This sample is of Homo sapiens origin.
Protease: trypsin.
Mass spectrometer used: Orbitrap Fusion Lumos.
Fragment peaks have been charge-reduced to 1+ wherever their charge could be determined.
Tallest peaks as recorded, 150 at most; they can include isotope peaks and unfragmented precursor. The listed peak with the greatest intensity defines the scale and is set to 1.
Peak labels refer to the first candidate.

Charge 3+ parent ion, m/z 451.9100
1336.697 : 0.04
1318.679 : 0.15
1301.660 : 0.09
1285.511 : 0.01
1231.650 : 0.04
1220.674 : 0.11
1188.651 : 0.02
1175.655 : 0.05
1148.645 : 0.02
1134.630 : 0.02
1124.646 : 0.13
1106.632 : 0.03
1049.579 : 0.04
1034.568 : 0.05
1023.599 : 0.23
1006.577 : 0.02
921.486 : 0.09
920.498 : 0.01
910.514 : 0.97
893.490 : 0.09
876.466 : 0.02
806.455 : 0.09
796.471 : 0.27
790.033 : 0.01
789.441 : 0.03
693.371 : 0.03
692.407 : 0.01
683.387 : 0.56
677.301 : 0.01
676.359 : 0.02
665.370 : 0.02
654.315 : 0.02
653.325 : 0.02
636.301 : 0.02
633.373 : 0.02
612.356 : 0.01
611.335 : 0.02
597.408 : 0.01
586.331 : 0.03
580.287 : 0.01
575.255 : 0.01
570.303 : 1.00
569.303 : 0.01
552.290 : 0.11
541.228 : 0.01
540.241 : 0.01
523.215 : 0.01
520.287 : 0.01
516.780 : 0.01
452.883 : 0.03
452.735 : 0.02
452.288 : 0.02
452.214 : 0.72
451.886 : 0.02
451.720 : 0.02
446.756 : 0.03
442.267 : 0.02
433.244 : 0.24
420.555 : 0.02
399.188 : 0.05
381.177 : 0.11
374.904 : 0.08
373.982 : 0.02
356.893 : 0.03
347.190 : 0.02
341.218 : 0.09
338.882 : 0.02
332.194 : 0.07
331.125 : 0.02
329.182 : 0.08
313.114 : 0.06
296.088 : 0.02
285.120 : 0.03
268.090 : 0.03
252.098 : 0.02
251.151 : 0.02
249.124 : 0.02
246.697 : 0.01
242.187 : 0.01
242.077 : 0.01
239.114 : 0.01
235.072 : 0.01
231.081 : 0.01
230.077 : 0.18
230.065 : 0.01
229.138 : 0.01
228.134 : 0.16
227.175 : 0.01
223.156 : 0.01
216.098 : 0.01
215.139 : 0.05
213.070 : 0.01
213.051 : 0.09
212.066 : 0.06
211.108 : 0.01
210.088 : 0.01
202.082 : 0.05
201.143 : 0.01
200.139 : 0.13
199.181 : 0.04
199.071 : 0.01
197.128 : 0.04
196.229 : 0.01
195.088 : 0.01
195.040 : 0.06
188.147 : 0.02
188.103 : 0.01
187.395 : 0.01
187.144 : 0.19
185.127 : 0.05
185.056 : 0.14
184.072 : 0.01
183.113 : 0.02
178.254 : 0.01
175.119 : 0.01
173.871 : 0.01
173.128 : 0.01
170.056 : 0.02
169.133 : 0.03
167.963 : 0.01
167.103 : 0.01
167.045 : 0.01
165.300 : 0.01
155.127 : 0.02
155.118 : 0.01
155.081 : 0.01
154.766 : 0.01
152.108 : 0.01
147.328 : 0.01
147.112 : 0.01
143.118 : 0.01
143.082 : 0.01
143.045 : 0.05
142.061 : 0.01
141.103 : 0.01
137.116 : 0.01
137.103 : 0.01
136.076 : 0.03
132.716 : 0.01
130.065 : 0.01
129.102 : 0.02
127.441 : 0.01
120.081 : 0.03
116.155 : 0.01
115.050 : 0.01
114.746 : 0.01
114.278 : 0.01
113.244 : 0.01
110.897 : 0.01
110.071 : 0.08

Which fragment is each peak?
110.071 imm H
120.081 imm F
185.127 y1
187.144 TI-28 internal
188.103 NT-28 internal
188.147 TI-28 internal iso1
197.128 TI-18 internal
199.181 LI-28 internal
200.139 IN-28 internal
201.143 IN-28 internal iso1
202.082 a2
212.066 b2-18
213.051 b2-17
213.070 b2-18 iso1
215.139 TI internal
216.098 NT internal
223.156 IH-28 internal
227.175 LI internal
228.134 IN internal
229.138 IN internal iso1
230.077 b2
231.081 b2 iso1
239.114 HT internal
249.124 TF internal
251.151 IH internal
313.114 b3-18
329.182 NTI internal
331.125 b3
332.194 y2
341.218 INL internal
433.244 y3
442.267 TINL internal
446.756 y7-18^2+
540.241 b5-18
541.228 b5-17
552.290 y4-18
570.303 y4
611.335 y10-17^2+
653.325 b6-18
654.315 b6-17
665.370 y5-18
683.387 y5
796.471 y6
893.490 y7-17
910.514 y7
921.486 b8
1006.577 y8-17
1023.599 y8
1106.632 y9-18
1124.646 y9
1220.674 y10-18

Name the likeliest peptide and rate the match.
DNTINLIHTFR[+10.0083]
Conf.: almost certain, 99%

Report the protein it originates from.
Actin-related protein 2/3 complex subunit 2 (ARPC2, O15144), residues 238 to 248.